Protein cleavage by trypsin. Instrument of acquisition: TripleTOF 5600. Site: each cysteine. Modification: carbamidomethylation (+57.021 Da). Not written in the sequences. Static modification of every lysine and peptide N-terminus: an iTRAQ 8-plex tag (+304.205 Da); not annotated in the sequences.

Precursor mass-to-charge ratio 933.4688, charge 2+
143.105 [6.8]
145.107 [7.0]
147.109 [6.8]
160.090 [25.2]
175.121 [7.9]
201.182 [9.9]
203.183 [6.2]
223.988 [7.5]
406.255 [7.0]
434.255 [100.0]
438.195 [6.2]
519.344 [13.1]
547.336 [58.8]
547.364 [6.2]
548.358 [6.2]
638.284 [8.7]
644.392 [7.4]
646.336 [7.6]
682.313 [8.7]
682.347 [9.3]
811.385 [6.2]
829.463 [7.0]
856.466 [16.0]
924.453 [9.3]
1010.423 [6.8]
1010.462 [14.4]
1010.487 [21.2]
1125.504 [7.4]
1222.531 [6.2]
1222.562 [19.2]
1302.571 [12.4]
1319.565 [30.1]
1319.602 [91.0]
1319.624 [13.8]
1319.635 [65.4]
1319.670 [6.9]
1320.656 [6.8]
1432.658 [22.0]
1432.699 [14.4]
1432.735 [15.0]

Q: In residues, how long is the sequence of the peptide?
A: Peptide length = 13 residues.

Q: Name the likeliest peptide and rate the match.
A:
1. ELPPDQAEYCIAR (99%)

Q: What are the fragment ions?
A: y1 175.121, y5 682.347, y6 811.385, y8 1010.462, y9 1125.504, y10 1222.562, y11 1319.602, y12 1432.699, b1 434.255, b2 547.336, b3 644.392, b5 856.466, y11-NH3 1302.571, a1 406.255, a2 519.344, precursor-H2O++ 924.453

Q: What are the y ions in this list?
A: y1, y5, y6, y8, y9, y10, y11 and y12.

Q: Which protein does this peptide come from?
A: Alpha-actinin-1 (Actn1, Q7TPR4), residues 851 to 863; the same sequence is also encoded elsewhere (other genes: 1).

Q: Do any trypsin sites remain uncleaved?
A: It has none.